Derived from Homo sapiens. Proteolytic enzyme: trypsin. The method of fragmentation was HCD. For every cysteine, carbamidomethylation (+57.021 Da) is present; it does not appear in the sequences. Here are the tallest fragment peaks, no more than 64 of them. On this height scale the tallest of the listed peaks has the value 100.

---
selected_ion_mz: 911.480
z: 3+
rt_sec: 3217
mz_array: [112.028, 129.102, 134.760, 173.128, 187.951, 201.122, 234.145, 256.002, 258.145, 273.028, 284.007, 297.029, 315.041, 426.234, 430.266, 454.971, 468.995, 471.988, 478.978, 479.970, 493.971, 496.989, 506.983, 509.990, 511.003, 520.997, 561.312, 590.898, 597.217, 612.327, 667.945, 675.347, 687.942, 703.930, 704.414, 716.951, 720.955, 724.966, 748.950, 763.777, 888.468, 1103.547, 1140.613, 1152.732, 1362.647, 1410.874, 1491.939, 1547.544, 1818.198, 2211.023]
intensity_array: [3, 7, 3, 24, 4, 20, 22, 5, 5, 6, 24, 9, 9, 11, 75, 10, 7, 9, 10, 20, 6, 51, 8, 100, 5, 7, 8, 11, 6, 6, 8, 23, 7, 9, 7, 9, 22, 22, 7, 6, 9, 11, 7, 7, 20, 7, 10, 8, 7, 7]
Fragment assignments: y1-H2O (129.102), a2 (173.128), b2 (201.122), y2 (234.145), b3 (258.145), b5-H2O (426.234), y4 (430.266), y5 (561.312), b7-H2O (612.327), y6 (675.347), y8 (888.468), y11 (1103.547), b13-H2O (1140.613), y14 (1362.647)
Interpretation: TVGSVVSSVALTGVLSGN(+0.98)GGTNVNMPVSK
Reliability: 45%
Close rivals: TVGSVVSSVALTGVLSGNGGTNVNMPVSK as its M+1 isotope (confidence 45%)
Deamidation and a 13C precursor both add about 1 Da.
Observed mass: 2731.418 Da